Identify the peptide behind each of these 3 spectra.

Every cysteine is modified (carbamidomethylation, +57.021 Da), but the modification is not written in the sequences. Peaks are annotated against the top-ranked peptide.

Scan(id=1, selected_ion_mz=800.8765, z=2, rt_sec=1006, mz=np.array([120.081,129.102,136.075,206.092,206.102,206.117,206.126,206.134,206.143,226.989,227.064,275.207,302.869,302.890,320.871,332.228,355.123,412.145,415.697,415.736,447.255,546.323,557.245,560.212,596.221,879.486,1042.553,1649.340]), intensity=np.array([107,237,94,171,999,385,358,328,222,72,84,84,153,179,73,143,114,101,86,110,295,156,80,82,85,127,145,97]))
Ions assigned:
  275.207 y2
  332.228 y3
  447.255 y4
  546.323 y5
  879.486 y8
  1042.553 y9
  129.102 y1-18
  227.064 b2-18
  355.123 b3-18
  412.145 b4-18
  120.081 imm F
  136.075 imm Y
Top hit: EDQGEYSFVVDGKK
Chance of being right: 90%
Other candidates: none found

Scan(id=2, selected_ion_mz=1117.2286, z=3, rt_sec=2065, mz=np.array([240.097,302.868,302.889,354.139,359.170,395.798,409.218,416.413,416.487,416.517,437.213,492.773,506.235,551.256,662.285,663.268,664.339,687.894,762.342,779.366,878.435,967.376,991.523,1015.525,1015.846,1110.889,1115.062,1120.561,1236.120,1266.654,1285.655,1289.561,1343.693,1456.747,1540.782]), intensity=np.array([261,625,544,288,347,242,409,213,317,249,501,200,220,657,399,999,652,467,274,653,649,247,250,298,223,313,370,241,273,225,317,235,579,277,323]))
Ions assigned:
  437.213 b4
  551.256 b5
  664.339 b6
  779.366 b7
  878.435 b8
  991.523 b9
  1120.561 b10
  762.342 b7-17
  409.218 a4
Top hit: LGEHNIDVLEGGEQFIDAEKIIRHPDYNK
Chance of being right: 90%
Other candidates: none found

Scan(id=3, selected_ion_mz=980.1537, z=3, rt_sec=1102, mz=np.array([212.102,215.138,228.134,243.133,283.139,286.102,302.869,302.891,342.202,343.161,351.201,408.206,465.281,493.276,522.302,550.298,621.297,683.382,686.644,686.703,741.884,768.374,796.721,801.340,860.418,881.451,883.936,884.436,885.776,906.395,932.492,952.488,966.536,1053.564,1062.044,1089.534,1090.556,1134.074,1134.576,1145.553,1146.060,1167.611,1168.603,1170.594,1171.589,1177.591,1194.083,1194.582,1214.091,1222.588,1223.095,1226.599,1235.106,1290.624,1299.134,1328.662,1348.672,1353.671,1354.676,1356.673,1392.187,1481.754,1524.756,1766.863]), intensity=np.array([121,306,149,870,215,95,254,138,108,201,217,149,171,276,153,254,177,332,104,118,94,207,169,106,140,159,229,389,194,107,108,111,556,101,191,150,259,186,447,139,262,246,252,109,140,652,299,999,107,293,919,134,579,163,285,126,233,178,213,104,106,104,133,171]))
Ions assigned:
  408.206 y4
  768.374 y8
  881.451 y9
  952.488 y10
  932.492 y19(2+)
  1062.044 y22(2+)
  1090.556 y23(2+)
  1134.074 y24(2+)
  1177.591 y25(2+)
  1235.106 y26(2+)
  1299.134 y27(2+)
  1348.672 y28(2+)
  243.133 b2
  342.202 b3
  1226.599 y26-17(2+)
  1290.624 y27-17(2+)
  215.138 a2
  343.161 VQD internal
  1134.576 y24(2+) 13C
Top hit: IEVQDSSGGTTALRPSASTQALSSSVSSSK
Chance of being right: 90%
Other candidates: none found

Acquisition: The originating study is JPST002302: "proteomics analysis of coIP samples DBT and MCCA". The biological source of the sample is Mus musculus. Digested with trypsin. Instrument and fragmentation method: Q Exactive, HCD.